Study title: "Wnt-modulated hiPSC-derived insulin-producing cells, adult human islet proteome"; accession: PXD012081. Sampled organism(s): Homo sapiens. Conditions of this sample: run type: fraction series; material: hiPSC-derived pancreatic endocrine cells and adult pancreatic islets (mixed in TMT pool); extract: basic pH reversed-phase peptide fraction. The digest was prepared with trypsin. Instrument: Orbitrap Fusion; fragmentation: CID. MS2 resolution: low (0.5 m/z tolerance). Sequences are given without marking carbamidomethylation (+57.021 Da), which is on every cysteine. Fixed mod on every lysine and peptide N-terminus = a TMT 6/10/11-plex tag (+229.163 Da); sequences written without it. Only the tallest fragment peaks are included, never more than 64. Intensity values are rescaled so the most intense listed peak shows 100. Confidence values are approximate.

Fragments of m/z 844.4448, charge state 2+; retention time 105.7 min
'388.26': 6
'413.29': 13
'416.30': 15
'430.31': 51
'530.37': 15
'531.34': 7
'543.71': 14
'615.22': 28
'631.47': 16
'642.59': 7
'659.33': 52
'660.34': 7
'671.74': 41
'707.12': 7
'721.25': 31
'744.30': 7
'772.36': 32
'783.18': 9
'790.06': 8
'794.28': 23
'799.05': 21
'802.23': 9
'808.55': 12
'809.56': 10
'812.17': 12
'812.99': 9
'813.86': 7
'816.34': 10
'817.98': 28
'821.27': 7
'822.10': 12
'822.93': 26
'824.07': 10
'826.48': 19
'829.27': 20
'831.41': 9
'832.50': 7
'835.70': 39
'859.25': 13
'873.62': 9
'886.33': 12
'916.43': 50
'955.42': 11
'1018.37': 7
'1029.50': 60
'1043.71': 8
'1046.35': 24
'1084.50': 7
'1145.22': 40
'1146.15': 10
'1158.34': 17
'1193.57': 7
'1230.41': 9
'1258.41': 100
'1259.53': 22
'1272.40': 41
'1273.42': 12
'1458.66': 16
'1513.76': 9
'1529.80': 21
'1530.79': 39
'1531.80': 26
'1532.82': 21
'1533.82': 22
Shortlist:
1. WNELGGCVIPTGR [0.99]
Chemical formula: C71[13C]4H119N20[15N]O21S; Matched intensity: 54%; Bond coverage: 10 of 12; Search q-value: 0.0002; Protein: Polyphosphoinositide phosphatase (FIG4, Q92562); Protein positions: 464-476; Taxon: Homo sapiens; Observed mass: 1686.875 Da; Residues the ladder does not order: P10-G12
Marked peaks:
mz,ion
388.26,a1
416.30,b1
430.31,y4 or y8²⁺
530.37,b2
531.34,b2 iso1
659.33,b3
660.34,b3 iso1
744.30,a4
772.36,b4
802.23,y7
812.17,b5-NH3
829.27,b5
835.70,prec-H2O²⁺
859.25,y8
886.33,b6
916.43,y9
1018.37,a7
1029.50,y10
1046.35,b7
1145.22,b8
1146.15,b8 iso1
1158.34,y11
1258.41,b9
1259.53,b9 iso1
1272.40,y12
1273.42,y12 iso1
1513.76,b12